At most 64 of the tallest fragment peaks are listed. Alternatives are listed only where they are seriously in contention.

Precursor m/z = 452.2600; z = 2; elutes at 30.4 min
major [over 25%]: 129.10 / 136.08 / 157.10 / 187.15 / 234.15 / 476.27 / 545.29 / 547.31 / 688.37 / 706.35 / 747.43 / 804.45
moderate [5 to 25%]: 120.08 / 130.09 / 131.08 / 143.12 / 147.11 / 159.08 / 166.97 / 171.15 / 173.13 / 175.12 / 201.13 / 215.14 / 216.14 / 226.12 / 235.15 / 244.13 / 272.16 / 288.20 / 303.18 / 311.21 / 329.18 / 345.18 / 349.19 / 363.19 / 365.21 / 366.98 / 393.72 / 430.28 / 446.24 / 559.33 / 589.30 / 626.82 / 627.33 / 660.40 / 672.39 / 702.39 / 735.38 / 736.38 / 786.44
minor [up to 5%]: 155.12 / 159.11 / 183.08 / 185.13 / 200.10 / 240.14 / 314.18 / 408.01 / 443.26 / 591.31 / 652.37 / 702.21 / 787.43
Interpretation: VGSLALESK (fairly confident, 90%)
Modified residues: none
Molecular formula: C39H70N10O14
Share of listed intensity explained: 50%
Bond coverage: 8 of 8
Source protein: Centrosomal protein of 72 kDa (CEP72, Q9P209)
Location: 474-482
Order not fixed by the main ion series: none
Explained peaks: 147.11 (y1) | 234.15 (y2) | 363.19 (y3) | 476.27 (y4) | 547.31 (y5) | 660.40 (y6) | 747.43 (y7) | 804.45 (y8) | 157.10 (b2) | 244.13 (b3) | 130.09 (y1-NH3) | 345.18 (y3-H2O) | 365.21 (y7-H2O^2+) | 786.44 (y8-H2O) | 393.72 (y8-H2O^2+) | 226.12 (b3-H2O) | 652.37 (b7-H2O) | 129.10 (a2) | 216.14 (a3) | 443.26 (p-H2O^2+) | 173.13 (internal-SL-CO) | 185.13 (internal-LA) | 201.13 (internal-SL) | 272.16 (internal-SLA) | 314.18 (internal-ALE) | 329.18 (internal-GSLA)

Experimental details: This sample is of Homo sapiens origin. MS/MS fragmentation: HCD.